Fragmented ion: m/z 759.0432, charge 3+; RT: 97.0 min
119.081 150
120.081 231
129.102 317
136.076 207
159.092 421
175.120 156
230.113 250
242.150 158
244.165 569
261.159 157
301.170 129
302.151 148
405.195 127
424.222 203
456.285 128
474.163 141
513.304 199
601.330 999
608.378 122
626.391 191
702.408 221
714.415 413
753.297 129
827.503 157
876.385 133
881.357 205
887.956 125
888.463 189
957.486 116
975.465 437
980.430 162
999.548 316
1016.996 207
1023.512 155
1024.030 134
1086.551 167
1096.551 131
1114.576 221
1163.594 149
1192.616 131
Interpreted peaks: 175.120 [y1 +R], 601.330 [y5], 301.170 [y5^2], 714.415 [y6 +I], 827.503 [y7 +I], 999.548 [y9 +GD], 1114.576 [y10 +D], 876.385 [b8], 975.465 [b9 +V], 474.163 [WDGD internal], 159.092 [Imm-W]
Best candidate: AKQDM[Oxidation]NATVWDGDIIPLSER 90%
Modifications: oxidation on M5
Theoretical neutral mass: 2274.0950 Da
Error: +5.6 ppm
Matched intensity: 40%
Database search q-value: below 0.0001

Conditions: Proteolysis: trypsin. Acquisition: HCD on Orbitrap Exploris 480.